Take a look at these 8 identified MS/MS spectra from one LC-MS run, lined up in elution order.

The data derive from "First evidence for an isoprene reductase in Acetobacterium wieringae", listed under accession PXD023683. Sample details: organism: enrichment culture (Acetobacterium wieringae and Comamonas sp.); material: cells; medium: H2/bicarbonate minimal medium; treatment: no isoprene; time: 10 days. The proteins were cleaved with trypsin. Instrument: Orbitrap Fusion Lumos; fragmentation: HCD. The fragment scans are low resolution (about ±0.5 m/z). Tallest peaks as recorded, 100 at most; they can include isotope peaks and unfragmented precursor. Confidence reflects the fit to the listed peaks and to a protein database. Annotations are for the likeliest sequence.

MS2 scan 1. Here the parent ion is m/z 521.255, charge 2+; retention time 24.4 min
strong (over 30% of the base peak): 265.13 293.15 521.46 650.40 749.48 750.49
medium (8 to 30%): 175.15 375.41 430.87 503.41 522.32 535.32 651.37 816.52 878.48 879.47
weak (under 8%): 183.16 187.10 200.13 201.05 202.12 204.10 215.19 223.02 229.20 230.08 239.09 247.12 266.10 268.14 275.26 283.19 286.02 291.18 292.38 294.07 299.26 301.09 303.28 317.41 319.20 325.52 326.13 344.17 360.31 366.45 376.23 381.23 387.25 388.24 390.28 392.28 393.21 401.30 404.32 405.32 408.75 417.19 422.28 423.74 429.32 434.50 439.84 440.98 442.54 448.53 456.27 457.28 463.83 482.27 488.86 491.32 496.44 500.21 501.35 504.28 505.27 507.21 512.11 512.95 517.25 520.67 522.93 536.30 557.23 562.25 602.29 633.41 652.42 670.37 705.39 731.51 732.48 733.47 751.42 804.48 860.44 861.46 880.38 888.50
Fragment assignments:
ion	m/z
y1 +R	175.15
y2 +K	303.28
y3 +T	404.32
y4 +M	535.32
y5 +D	650.40
y6 +V	749.48
y6^2+	375.41
y7 +E	878.48
y7^2+	439.84
b2 +YE	293.15
b3 +V	392.28
b4 +D	507.21
y5-NH3	633.41
y6-NH3	732.48
y7-H2O	860.44
y7-H2O^2+	430.87
a2	265.13
b3 isotope	393.21
y3 isotope	405.32
y4 isotope	536.30
y5 isotope	651.37
y6-NH3 isotope	733.47
y6 isotope	750.49
y7 isotope	879.47
Best hit: YEVDMTKR
Estimated confidence: confident
Other candidates: none in contention
Calculated mass: 1040.4961 Da
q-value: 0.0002
Measured neutral mass: 1040.495 Da

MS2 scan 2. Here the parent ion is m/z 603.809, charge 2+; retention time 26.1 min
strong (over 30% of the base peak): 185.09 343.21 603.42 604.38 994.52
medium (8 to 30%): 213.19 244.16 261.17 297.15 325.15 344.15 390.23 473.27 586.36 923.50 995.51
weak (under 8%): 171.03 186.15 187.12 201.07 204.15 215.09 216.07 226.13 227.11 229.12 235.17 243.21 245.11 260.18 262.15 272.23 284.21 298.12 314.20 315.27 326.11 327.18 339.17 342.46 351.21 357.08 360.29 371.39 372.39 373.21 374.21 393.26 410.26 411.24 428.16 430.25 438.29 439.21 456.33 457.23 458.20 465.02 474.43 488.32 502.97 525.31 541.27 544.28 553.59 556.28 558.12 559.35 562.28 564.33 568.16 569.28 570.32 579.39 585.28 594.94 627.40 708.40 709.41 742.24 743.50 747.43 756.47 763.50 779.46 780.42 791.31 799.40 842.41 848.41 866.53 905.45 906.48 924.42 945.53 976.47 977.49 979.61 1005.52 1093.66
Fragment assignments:
ion	m/z
y2 +GK	204.15
y3 +F	351.21
y5 +NN	579.39
y6 +E	708.40
y7 +A	779.46
y7^2+	390.23
y8 +S	866.53
y9 +G	923.50
y10 +A	994.52
y11 +V	1093.66
b2 +LV	213.19
b3 +A	284.21
y5-NH3	562.28
y8-H2O	848.41
y9-H2O	905.45
y10-H2O	976.47
y10-NH3	977.49
b5-H2O	410.26
a2	185.09
p-H2O^2+	594.94
y6 isotope	709.41
y7 isotope	780.42
y9 isotope	924.42
y10 isotope	995.51
Best hit: LVAGSAENNFGK
Estimated confidence: confident
Other candidates: none in contention
Calculated mass: 1205.6041 Da
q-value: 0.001
Measured neutral mass: 1205.603 Da

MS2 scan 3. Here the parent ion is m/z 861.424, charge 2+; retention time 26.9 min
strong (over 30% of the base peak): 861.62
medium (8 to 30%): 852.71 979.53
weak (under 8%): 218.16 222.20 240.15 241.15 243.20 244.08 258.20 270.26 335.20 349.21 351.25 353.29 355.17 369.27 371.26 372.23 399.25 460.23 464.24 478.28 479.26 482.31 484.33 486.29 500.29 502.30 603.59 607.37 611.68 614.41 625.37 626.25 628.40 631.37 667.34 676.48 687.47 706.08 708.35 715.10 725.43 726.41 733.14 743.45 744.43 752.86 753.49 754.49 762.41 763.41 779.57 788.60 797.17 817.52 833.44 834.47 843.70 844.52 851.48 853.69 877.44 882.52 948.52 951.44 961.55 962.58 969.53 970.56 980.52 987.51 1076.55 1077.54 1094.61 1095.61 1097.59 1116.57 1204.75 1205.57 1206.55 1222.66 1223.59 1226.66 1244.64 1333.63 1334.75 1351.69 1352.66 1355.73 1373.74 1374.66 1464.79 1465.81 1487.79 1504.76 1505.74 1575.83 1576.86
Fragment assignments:
ion	m/z
y2 +AK	218.16
y3 +M	349.21
y4 +E	478.28
y5 +F	625.37
y6 +K	753.49
y7 +E	882.52
y8 +P	979.53
y9 +D	1094.61
y10 +Q	1222.66
y11 +E	1351.69
y11^2+	676.48
y12 +L	1464.79
y12^2+	733.14
y13^2+ +K	797.17
b2 +EK	258.20
b3 +L	371.26
b4 +E	500.29
b5 +Q	628.40
b6 +D	743.45
b8 +PE	969.53
b9 +K	1097.59
b10 +F	1244.64
b11 +E	1373.74
b11^2+	687.47
b12 +M	1504.76
y4-H2O	460.23
y5-H2O	607.37
y8-H2O	961.55
y9-H2O	1076.55
y9-NH3	1077.54
y10-NH3	1205.57
y11-H2O	1333.63
b2-H2O	240.15
b3-H2O	353.29
b4-H2O	482.31
b6-H2O	725.43
b8-H2O	951.44
b10-H2O	1226.66
b11-H2O	1355.73
b12-NH3	1487.79
p-H2O^2+	852.71
b3 isotope	372.23
y5 isotope	626.25
b6 isotope	744.43
y6 isotope	754.49
b8 isotope	970.56
y8 isotope	980.52
y9 isotope	1095.61
y10-NH3 isotope	1206.55
y10 isotope	1223.59
y11-H2O isotope	1334.75
y11 isotope	1352.66
b11 isotope	1374.66
y12 isotope	1465.81
b12 isotope	1505.74
Best hit: EKLEQDPEKFEMAK
Estimated confidence: confident
Other candidates: none in contention
Calculated mass: 1720.8342 Da
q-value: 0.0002
Measured neutral mass: 1720.833 Da

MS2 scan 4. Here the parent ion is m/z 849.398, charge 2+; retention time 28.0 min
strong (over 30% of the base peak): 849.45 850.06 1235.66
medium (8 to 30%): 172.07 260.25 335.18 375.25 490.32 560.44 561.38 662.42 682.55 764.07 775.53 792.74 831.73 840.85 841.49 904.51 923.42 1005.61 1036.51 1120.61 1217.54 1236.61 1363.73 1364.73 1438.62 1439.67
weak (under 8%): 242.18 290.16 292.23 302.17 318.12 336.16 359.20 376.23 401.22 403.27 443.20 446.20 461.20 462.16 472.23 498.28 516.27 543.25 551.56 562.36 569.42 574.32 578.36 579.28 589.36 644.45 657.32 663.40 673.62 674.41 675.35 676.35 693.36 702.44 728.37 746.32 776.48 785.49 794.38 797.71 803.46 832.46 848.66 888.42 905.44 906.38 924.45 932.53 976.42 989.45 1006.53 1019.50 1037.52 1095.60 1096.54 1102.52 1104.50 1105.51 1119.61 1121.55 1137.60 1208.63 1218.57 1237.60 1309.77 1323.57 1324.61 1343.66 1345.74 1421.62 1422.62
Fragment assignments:
ion	m/z
y2 +LK	260.25
y3 +D	375.25
y4 +D	490.32
y5 +A	561.38
y6 +T	662.42
y7 +L	775.53
y8 +E	904.51
y9 +T	1005.61
y10 +D	1120.61
y11 +D	1235.66
y12 +K	1363.73
y12^2+	682.55
y13^2+ +Y	764.07
y14^2+ +G	792.74
b2 +NG	172.07
b3 +Y	335.18
b5 +KD	578.36
b6 +D	693.36
b7 +T	794.38
b8 +E	923.42
b9 +L	1036.51
b10 +T	1137.60
b11 +A	1208.63
b12 +D	1323.57
b13 +D	1438.62
y2-H2O	242.18
y6-H2O	644.45
y10-H2O	1102.52
y12-H2O	1345.74
b3-NH3	318.12
b4-NH3	446.20
b6-H2O	675.35
b6-NH3	676.35
b9-NH3	1019.50
b10-H2O	1119.61
b13-NH3	1421.62
b5-H2O or b10-H2O^2+	560.44
p-H2O^2+	840.85
y3 isotope	376.23
y5 isotope	562.36
b5 isotope	579.28
y6 isotope	663.40
b8 isotope	924.45
y9 isotope	1006.53
b9 isotope	1037.52
y10 isotope	1121.55
y11 isotope	1236.61
b12 isotope	1324.61
y12 isotope	1364.73
b13-NH3 isotope	1422.62
b13 isotope	1439.67
Best hit: NGYKDDTELTADDLK
Estimated confidence: confident
Other candidates: none in contention
Calculated mass: 1696.7792 Da
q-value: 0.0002
Measured neutral mass: 1696.781 Da

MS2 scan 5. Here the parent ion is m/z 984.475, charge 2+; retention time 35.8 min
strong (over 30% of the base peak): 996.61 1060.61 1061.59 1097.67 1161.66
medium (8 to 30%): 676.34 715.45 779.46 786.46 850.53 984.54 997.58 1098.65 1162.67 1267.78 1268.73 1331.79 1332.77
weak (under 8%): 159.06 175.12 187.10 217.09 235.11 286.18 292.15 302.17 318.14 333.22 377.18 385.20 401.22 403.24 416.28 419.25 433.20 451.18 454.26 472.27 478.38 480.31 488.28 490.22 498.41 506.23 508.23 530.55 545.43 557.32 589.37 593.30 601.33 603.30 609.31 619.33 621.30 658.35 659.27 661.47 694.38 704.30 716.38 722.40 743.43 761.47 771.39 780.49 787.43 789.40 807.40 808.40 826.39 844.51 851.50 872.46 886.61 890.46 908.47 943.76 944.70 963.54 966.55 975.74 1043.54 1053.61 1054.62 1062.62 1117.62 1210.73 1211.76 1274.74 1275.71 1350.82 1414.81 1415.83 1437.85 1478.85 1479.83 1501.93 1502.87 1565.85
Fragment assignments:
ion	m/z
y1 +R	175.12
y3 +GT	333.22
y4 +M(ox)	480.31
y6 +LE	722.40
y7 +G	779.46
y8 +A	850.53
y9 +L	963.54
y10 +P	1060.61
y11 +T	1161.66
y12 +L	1274.74
y13 +G	1331.79
y14 +M(ox)	1478.85
y15 +S	1565.85
b2 +SV	187.10
b3 +D	302.17
b4 +T	403.24
b5 +S	490.22
b7 +M(ox)G	694.38
b8 +L	807.40
b9 +T	908.47
y7-H2O	761.47
y10-NH3	1043.54
b4-H2O	385.20
b5-H2O	472.27
b6-H2O	619.33
b7-H2O	676.34
b8-H2O	789.40
b9-H2O	890.46
y7 isotope	780.49
y8 isotope	851.50
y10 isotope	1061.59
y11 isotope	1162.67
y12 isotope	1275.71
y13 isotope	1332.77
y14 isotope	1479.83
Best hit: SVDTSM(ox)GLTPLAGLEM(ox)GTR
Estimated confidence: confident
Other candidates: none in contention
Calculated mass: 1966.9340 Da
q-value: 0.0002
Measured neutral mass: 1966.935 Da

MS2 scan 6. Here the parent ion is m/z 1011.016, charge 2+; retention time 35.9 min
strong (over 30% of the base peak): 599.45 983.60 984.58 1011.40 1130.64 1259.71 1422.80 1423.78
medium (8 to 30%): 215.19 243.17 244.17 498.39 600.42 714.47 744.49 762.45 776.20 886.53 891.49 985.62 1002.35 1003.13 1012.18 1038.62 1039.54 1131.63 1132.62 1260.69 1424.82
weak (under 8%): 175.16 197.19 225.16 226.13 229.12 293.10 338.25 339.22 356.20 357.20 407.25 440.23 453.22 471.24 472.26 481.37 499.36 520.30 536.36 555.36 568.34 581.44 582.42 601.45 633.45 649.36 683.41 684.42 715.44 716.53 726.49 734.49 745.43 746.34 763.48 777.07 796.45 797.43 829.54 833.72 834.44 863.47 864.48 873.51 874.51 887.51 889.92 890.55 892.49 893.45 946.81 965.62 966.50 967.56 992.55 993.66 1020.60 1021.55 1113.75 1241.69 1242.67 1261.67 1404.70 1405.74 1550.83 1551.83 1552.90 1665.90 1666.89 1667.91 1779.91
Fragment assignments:
ion	m/z
y1 +R	175.16
y4 +PII	498.39
y6 +DT	714.47
y7 +D	829.54
y8 +G	886.53
y9 +P	983.60
y10 +F	1130.64
y11 +E	1259.71
y12 +Y	1422.80
y13 +K	1550.83
y13^2+	776.20
y14 +D	1665.90
b2 +EL	243.17
b3 +L	356.20
b4 +D	471.24
b6 +KY	762.45
b7 +E	891.49
b8 +F	1038.62
y4-NH3	481.37
y9-H2O	965.62
y9-NH3	966.50
y11-H2O	1241.69
y11-NH3	1242.67
b2-H2O	225.16
b3-H2O	338.25
b4-H2O	453.22
b6-H2O	744.49
b7-H2O	873.51
b8-H2O	1020.60
a2	215.19
a6	734.49
a7	863.47
y5 or b5	599.45
p-H2O^2+	1002.35
b4 isotope	472.26
y4 isotope	499.36
y6 isotope	715.44
b6 isotope	763.48
y8 isotope	887.51
b7 isotope	892.49
y9-NH3 isotope	967.56
y9 isotope	984.58
b8 isotope	1039.54
y10 isotope	1131.63
y11 isotope	1260.69
y12 isotope	1423.78
y13 isotope	1551.83
y14 isotope	1666.89
Best hit: ELLDKYEFPGDDTPIIR
Estimated confidence: confident
Other candidates: none in contention
Calculated mass: 2020.0153 Da
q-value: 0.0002
Measured neutral mass: 2020.017 Da

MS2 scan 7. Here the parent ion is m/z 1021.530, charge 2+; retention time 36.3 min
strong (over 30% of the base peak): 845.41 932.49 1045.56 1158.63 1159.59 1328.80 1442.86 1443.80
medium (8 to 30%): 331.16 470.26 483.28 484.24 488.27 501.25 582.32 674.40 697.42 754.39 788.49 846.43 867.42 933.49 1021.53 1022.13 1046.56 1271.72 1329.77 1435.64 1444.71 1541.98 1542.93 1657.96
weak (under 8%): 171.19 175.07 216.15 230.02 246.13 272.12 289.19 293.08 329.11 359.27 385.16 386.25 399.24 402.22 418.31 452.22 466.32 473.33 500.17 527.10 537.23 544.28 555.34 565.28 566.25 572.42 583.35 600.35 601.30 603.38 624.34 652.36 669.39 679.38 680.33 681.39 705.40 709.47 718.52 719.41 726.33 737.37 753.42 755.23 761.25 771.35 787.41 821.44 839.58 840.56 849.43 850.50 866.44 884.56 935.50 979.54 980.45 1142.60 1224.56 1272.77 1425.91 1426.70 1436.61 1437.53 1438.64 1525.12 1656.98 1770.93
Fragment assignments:
ion	m/z
y1 +R	175.07
y2 +A	246.13
y3 +I	359.27
y4 +E	488.27
y5 +D	603.38
y6 +A	674.40
y7 +N	788.49
y8 +G	845.41
y9 +S	932.49
y10 +L	1045.56
y11 +I	1158.63
y12 +I	1271.72
y13 +G	1328.80
y14 +N	1442.86
y15 +V	1541.98
y16 +D	1656.98
y17 +N	1770.93
b2 +GI	171.19
b3 +T	272.12
b4 +N	386.25
b5 +D	501.25
b6 +V	600.35
b9 +NGI	884.56
y4-H2O	470.26
b5-H2O	483.28
b5-NH3	484.24
b6-H2O	582.32
b7-NH3	697.42
b8-H2O	753.42
b8-NH3	754.39
b9-H2O	866.44
b9-NH3	867.42
b10-H2O	979.54
a5	473.33
a6	572.42
b8-NH3 isotope	755.23
y8 isotope	846.43
y9 isotope	933.49
y10 isotope	1046.56
y11 isotope	1159.59
y12 isotope	1272.77
y13 isotope	1329.77
y14 isotope	1443.80
y15 isotope	1542.93
Best hit: GITNDVNGIILSGNADEIAR
Estimated confidence: confident
Other candidates: none in contention
Calculated mass: 2041.0440 Da
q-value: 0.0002
Measured neutral mass: 2041.045 Da

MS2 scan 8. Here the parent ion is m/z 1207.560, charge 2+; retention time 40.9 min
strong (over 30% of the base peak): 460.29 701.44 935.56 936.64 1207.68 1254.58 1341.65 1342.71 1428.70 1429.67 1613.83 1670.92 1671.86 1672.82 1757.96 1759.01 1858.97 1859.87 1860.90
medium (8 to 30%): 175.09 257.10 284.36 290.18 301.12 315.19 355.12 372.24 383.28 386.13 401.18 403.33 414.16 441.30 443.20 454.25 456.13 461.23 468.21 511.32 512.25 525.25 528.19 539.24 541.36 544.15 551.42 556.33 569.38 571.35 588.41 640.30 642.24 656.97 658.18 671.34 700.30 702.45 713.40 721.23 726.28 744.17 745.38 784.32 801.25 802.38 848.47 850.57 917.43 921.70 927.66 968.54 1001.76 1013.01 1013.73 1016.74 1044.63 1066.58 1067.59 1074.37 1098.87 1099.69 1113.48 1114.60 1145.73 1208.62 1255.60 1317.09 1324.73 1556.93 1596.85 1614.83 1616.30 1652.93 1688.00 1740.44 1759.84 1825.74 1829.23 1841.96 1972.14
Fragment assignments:
ion	m/z
y1 +R	175.09
y2 +D	290.18
y3 +L	403.33
y4 +G	460.29
y5 +Q	588.41
y6 +L	701.44
y7 +F	848.47
y8 +S	935.56
y9 +M	1066.58
y11 +GM	1254.58
y12 +S	1341.65
y12^2+	671.34
y13 +S	1428.70
y14 +Q	1556.93
y15 +G	1613.83
y16 +G	1670.92
y17 +S	1757.96
y18 +T	1858.97
y19 +L	1972.14
b3 +AAN	257.10
b4 +E	386.13
b5 +G	443.20
b6 +L	556.33
y5-NH3	571.35
b6-NH3	539.24
b7-NH3	640.30
b9-NH3	784.32
b11-H2O	968.54
y4 isotope	461.23
y6 isotope	702.45
y8 isotope	936.64
y11 isotope	1255.60
y13 isotope	1429.67
y15 isotope	1614.83
y16 isotope	1671.86
y17 isotope	1759.01
y18 isotope	1859.87
Best hit: AANEGLTSGGQSSGMMSFLQGLDR
Estimated confidence: confident
Other candidates: none in contention
Calculated mass: 2413.1002 Da
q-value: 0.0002
Measured neutral mass: 2413.105 Da